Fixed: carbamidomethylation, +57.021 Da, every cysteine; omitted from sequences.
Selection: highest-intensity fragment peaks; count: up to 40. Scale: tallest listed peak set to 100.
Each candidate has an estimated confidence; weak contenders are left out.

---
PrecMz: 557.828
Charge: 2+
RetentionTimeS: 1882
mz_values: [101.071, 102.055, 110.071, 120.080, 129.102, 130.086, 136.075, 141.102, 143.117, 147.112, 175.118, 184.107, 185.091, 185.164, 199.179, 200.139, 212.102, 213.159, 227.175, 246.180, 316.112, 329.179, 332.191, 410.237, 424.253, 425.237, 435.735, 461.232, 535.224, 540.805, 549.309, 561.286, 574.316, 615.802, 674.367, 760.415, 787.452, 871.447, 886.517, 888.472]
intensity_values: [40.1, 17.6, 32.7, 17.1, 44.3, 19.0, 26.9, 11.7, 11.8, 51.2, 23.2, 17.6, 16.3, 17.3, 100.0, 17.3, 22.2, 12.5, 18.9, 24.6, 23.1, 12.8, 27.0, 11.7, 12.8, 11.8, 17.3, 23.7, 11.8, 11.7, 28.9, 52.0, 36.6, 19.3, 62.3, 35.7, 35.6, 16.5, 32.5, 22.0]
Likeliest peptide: IIQSVLEANK - 99%
Calculated monoisotopic mass: 1113.6394 Da
Bonds covered: 6 of 9
Source protein: aldehyde dehydrogenase (NAD(+)) (LOC116299278, A0A6P8I715)
Position in protein: 236-245
Neutral mass: 1113.641 Da
Peak annotations: 101.071 [imm Q], 102.055 [imm E], 129.102 [y1-H2O], 130.086 [y1-NH3], 147.112 [y1], 185.164 [int VL-CO], 199.179 [a2], 213.159 [int VL], 227.175 [b2], 329.179 [int IQS], 332.191 [y3], 424.253 [b4-H2O], 425.237 [b4-NH3], 435.735 [y8-H2O++], 461.232 [y4], 549.309 [precursor-NH3++], 574.316 [y5], 760.415 [y7], 871.447 [y8-NH3], 888.472 [y8]

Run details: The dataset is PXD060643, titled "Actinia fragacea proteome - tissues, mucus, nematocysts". The biological source of the sample is Actinia fragacea. Sample details: extract: SDT buffer protein extract, trypsin digest. Digested with trypsin. These spectra were measured on Q Exactive HF.